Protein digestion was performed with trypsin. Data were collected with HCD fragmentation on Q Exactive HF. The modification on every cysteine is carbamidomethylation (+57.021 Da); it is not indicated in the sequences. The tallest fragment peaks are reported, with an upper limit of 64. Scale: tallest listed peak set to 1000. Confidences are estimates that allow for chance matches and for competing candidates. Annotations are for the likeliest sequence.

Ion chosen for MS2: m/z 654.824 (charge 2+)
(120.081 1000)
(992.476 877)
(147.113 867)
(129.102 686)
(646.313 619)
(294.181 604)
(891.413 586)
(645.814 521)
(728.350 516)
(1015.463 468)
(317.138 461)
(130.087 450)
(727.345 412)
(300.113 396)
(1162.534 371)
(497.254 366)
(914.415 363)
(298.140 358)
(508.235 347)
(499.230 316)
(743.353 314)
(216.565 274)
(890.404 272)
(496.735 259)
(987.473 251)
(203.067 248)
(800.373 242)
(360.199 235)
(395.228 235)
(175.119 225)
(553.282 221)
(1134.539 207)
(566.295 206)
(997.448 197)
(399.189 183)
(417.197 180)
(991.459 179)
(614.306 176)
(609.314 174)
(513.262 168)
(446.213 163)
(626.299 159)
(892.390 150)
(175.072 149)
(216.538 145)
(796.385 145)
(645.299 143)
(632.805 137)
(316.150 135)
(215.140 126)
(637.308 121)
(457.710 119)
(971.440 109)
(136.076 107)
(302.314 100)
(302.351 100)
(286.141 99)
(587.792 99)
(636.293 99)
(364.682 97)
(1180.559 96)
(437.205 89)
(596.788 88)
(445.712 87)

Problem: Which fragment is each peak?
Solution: y1 at 147.113, y2 at 294.181, y3 at 395.228, y5 at 566.295, y7 at 796.385, b2 at 317.138, b4 at 513.262, b5 at 614.306, b6 at 743.353, b7 at 800.373, b8 at 914.415, b8^2+ at 457.710, b9 at 1015.463, b9^2+ at 508.235, b10 at 1162.534, y1-18 at 129.102, y1-17 at 130.087, b2-17 at 300.113, b9-18 at 997.448, b9-18^2+ at 499.230, a9 at 987.473, a10 at 1134.539, p-18^2+ at 645.814, p-17^2+ at 646.313, immonium F at 120.081

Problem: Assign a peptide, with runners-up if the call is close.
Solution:
1. CRPVTEGNTFK [0.99]
Probable second peptide in the scan: DSLTYTEHGQR (2+), giving y1 at 175.119, b2 at 203.067, b3 at 316.150, y3 at 360.199, b4 at 417.197, y5 at 626.299, y6 at 727.345, y8 at 991.459